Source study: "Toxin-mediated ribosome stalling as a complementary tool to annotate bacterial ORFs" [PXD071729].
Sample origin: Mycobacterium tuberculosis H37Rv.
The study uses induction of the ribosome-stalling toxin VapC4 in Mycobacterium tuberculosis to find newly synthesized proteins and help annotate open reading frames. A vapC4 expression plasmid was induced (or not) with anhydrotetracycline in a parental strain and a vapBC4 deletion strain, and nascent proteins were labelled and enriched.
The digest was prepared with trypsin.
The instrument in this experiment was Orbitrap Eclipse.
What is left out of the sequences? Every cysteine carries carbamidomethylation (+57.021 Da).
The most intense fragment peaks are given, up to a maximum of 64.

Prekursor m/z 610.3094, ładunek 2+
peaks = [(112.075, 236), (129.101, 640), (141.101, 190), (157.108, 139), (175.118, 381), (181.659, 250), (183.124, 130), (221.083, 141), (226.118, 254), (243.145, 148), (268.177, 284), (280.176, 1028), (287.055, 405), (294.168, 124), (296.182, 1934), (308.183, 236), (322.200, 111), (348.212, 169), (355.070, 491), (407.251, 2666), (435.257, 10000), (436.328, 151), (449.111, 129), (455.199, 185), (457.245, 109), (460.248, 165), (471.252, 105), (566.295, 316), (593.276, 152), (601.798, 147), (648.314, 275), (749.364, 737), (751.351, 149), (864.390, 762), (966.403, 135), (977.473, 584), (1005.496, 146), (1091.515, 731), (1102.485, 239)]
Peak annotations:
  157.11 y1-H2O
  175.12 y1
  226.12 b2-NH3
  243.15 b2
  460.25 y4
  471.25 b4
  601.80 prec-NH3^2
  648.31 y6
  749.36 y7
  864.39 y8
  977.47 y9
  1091.52 y10
Match: KNIDTGMGVER
Match probability: 99%
Mods: none | Chemical formula: C49H86N16O18S | Theoretical neutral mass: 1218.6027 Da | Cleavages seen: 7 of 10 | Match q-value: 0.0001 | Protein match: Alanine--tRNA ligase (alaS, P9WFW7) | Organism: Mycobacterium tuberculosis | Neutral mass: 1218.604 Da | Order taken from the database: G6-M7, G8-E10